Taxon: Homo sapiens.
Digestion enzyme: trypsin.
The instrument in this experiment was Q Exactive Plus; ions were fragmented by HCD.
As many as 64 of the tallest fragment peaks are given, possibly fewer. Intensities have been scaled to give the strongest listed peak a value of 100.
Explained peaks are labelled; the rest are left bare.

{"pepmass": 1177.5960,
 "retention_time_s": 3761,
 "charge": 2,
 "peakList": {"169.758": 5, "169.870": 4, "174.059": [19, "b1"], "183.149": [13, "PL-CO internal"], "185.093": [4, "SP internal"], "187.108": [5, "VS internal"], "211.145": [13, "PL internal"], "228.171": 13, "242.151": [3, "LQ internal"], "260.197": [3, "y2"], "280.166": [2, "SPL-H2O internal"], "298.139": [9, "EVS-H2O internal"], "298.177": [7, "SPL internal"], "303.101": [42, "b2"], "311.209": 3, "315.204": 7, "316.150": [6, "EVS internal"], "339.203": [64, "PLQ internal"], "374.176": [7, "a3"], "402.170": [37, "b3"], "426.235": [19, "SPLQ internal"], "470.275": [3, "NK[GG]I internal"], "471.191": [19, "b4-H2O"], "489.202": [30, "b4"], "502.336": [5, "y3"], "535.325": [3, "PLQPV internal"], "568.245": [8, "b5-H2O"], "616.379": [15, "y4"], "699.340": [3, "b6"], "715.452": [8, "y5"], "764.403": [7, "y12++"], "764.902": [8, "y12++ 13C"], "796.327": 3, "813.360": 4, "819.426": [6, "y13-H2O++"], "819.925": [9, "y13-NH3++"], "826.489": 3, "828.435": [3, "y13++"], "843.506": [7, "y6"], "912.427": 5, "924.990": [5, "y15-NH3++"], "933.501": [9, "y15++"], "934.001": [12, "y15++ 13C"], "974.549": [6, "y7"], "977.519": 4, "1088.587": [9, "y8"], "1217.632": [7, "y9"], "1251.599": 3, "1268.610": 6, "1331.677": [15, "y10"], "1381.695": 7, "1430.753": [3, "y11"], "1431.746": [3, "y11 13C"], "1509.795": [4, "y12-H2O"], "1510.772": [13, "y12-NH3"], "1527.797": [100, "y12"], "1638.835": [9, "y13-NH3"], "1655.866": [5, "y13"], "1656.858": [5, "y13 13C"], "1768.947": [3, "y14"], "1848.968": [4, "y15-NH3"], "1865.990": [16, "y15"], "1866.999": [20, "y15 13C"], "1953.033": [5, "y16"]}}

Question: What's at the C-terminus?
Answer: Lysine, K.

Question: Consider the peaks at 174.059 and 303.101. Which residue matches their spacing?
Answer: The peaks are 129.042 apart, matching glutamate (E) with residue mass 129.043.

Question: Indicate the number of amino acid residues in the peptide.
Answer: 19 residues in total.

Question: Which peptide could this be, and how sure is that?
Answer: [Acetyl]-MEVSPLQPVNENMQVNK[GG]IK
Match confidence: secure

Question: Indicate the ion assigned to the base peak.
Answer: m/z 1527.797 is labelled y12, which refers to the last 12 residues (PVNENMQVNKIK), charge 1+.

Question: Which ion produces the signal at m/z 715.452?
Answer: m/z 715.452 is identified as y5, representing the last 5 residues (VNKIK), charge 1+.

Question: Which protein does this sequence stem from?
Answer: DNA topoisomerase 2-alpha (TOP2A, P11388), residues 1 to 19.